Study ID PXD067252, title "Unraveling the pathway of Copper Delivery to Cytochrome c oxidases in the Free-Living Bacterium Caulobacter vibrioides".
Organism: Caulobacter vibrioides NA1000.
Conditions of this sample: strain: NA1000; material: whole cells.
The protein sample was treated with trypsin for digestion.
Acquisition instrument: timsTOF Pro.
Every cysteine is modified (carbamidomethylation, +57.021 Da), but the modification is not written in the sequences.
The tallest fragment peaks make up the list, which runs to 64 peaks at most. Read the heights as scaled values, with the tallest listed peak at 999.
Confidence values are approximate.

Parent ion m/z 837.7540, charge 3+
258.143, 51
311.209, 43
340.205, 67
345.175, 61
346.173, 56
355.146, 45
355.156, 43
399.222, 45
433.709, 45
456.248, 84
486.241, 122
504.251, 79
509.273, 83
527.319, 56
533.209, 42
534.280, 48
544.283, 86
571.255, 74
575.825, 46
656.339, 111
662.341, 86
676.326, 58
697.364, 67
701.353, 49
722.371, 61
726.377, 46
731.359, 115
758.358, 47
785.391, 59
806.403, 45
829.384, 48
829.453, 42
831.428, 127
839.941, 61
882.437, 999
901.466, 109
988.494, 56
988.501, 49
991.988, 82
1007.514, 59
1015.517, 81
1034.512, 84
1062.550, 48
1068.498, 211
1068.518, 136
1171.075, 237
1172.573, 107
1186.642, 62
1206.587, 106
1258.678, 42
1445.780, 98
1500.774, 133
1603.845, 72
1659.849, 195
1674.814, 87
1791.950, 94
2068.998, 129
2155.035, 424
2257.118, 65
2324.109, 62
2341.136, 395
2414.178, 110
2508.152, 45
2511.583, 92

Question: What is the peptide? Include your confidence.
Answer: VASVSSEALKDVAWGEPEQFSFK, 0.99

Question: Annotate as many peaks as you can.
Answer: b3 at 258.143, internal ASVS at 345.175, b11(2+) at 544.283, y5 at 656.339, b14(2+) at 722.371, b8 at 731.359, y6 at 785.391, b16-18(2+) at 806.403, y7 at 882.437, y18(2+) at 1034.512, y9 at 1068.498, y21(2+) at 1171.075, b12 at 1186.642, y22(2+) at 1206.587, b15 at 1500.774, y19 at 2155.035, y21-17 at 2324.109, y21 at 2341.136

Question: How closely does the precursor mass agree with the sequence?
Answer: The calculated value is m/z 837.7516, and the resulting error is +2.9 ppm.

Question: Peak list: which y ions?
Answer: y5, y6, y7, y9, y18, y19, y21 and y22.

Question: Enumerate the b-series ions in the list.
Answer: b3, b8, b11, b12, b14 and b15.